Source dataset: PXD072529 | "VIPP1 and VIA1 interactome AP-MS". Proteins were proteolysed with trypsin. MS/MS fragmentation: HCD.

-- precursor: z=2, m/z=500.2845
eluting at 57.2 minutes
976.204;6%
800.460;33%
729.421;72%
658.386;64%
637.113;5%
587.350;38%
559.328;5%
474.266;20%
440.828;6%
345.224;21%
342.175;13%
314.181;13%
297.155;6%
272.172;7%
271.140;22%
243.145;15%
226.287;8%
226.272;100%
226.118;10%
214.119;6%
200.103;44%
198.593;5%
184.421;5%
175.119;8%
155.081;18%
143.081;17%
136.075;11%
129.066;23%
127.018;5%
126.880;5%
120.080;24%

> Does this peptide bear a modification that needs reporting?
No, none to report.

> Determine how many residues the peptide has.
It has 11 residues.

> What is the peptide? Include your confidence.
AGAAAALEGLR
Match confidence: confident

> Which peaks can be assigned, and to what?
175.119 y(1)
345.224 y(3)
474.266 y(4)
587.350 y(5)
658.386 y(6)
729.421 y(7)
800.460 y(8)
129.066 b(2)
200.103 b(3)
271.140 b(4)
342.175 b(5)
243.145 a(4)
314.181 a(5)
143.081 AA internal
214.119 AAA internal